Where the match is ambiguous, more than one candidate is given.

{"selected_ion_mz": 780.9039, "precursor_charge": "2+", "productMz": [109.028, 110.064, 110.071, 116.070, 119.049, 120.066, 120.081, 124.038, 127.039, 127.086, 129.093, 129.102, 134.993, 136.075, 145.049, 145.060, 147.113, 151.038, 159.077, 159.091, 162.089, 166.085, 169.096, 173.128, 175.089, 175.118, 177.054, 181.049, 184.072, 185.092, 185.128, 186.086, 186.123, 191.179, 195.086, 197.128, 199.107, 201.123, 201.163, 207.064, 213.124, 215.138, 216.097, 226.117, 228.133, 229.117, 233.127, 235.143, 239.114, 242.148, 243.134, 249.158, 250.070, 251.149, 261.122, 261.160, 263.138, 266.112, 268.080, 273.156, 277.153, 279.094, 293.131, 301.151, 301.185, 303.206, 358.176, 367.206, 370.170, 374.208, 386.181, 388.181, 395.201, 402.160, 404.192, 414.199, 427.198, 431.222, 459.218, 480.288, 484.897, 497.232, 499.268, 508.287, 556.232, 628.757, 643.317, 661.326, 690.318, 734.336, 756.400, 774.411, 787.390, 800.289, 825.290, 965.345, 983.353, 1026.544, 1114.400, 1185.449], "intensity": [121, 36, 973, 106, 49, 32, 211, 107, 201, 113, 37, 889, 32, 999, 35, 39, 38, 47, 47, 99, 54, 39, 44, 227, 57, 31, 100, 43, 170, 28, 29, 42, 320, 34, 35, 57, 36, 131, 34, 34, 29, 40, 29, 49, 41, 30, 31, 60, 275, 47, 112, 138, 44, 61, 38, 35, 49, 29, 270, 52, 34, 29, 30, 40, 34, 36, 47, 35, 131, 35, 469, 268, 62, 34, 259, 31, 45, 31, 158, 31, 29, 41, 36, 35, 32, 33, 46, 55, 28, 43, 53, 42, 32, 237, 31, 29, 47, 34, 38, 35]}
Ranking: {"SGKDANTLLGSIHTF": "near certain, 99%"}
Mods: none; Elemental formula: C68H109N19O23; Precursor error: -0.7 ppm; Explained intensity: 31%; Cleavage: one end was not made by the enzyme
Annotated peaks: 166.085 (y1), 404.192 (y3), 661.326 (y6), 774.411 (y7), 145.060 (b2), 273.156 (b3), 388.181 (b4), 459.218 (b5), 787.390 (b8), 386.181 (y3-H2O), 499.268 (y4-H2O), 643.317 (y6-H2O), 756.400 (y7-H2O), 370.170 (b4-H2O), 556.232 (b6-NH3), 431.222 (a5), 301.151 (int(GKD)), 395.201 (int(GSIH)), 402.160 (int(DANT)), 110.071 (imm H), 120.081 (imm F)

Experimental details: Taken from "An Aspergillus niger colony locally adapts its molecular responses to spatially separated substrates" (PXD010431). organism=Aspergillus niger. Sample details: extract: tryptic peptides. Enzymatic digestion was performed using trypsin. Instrument = Q Exactive.